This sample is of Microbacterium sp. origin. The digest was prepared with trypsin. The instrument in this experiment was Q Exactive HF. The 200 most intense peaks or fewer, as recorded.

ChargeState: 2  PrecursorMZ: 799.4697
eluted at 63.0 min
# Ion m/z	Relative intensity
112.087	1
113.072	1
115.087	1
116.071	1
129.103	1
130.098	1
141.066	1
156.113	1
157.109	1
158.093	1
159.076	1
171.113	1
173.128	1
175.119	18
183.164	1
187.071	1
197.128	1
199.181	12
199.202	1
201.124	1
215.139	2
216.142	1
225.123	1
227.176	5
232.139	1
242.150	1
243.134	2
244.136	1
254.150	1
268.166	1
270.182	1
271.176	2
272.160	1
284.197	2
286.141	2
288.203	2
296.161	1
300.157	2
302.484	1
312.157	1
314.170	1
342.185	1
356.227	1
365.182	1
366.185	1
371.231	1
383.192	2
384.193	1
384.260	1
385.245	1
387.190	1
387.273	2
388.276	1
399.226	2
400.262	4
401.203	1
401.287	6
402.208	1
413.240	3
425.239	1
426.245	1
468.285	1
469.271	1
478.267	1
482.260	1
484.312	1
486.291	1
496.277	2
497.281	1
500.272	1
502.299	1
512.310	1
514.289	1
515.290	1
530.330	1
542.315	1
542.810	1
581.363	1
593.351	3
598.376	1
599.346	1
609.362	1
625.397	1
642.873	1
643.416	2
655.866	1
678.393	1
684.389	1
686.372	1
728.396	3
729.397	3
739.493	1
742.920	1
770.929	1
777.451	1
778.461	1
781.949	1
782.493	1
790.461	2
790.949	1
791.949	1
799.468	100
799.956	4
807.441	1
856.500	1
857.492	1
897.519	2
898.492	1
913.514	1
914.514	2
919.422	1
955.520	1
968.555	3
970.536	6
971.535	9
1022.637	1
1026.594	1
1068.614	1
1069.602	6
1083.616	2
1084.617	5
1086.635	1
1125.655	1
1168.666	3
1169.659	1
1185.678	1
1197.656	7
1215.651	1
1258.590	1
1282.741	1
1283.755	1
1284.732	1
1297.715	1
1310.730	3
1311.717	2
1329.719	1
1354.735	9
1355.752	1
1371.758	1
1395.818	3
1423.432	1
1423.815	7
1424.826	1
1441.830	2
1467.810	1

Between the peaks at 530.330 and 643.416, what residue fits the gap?
With a residue mass of 113.084, leucine or isoleucine (L/I) matches the gap of 113.086.

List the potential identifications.
IIGEVTADRLEILR, probability 99%

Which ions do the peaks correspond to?
112.087 -> imm(R-NH3); 157.109 -> y1-H2O; 158.093 -> y1-NH3; 159.076 -> internal GE-CO; 171.113 -> internal IG; 173.128 -> internal VT-CO; 175.119 -> y1; 187.071 -> internal GE; 199.181 -> a2; 201.124 -> internal VT; 215.139 -> internal LE-CO; 216.142 -> internal LE-CO 13C; 225.123 -> internal LE-H2O; 227.176 -> b2; 243.134 -> internal LE; 244.136 -> internal LE 13C; 254.150 -> internal VTA-H2O; 271.176 -> y2-NH3; 272.160 -> internal VTA; 284.197 -> b3; 286.141 -> internal GEV; 288.203 -> y2; 300.157 -> internal IGE; 384.260 -> y3-NH3; 385.245 -> a4; 387.190 -> internal GEVT; 399.226 -> internal IGEV; 401.203 -> internal EVTA; 401.287 -> y3; 402.208 -> internal EVTA 13C; 413.240 -> b4; 478.267 -> b9++; 484.312 -> a5; 512.310 -> b5; 530.330 -> y4; 593.351 -> y10++; 625.397 -> y5-H2O; 643.416 -> y5; 655.866 -> b12++; 684.389 -> b7; 742.920 -> y13++; 782.493 -> y6-NH3; 790.461 -> parent-H2O++; 790.949 -> parent-NH3++; 799.468 -> parent++; 897.519 -> y7-NH3; 955.520 -> b9; 968.555 -> y8-NH3; 1068.614 -> b10; 1069.602 -> y9-NH3; 1086.635 -> y9; 1168.666 -> y10-NH3; 1169.659 -> a11; 1197.656 -> b11; 1282.741 -> a12; 1283.755 -> a12 13C; 1297.715 -> y11-NH3; 1310.730 -> b12; 1354.735 -> y12-NH3; 1371.758 -> y12; 1395.818 -> a13; 1423.815 -> b13; 1424.826 -> b13 13C; 1467.810 -> y13-NH3

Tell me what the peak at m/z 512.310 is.
What appears at m/z 512.310 is b5, namely the first 5 residues (IIGEV), charge 1+.

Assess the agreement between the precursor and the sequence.
Against the calculated m/z of 799.4672, the error is +3.1 ppm.

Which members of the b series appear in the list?
b2, b3, b4, b5, b7, b9, b10, b11, b12 and b13.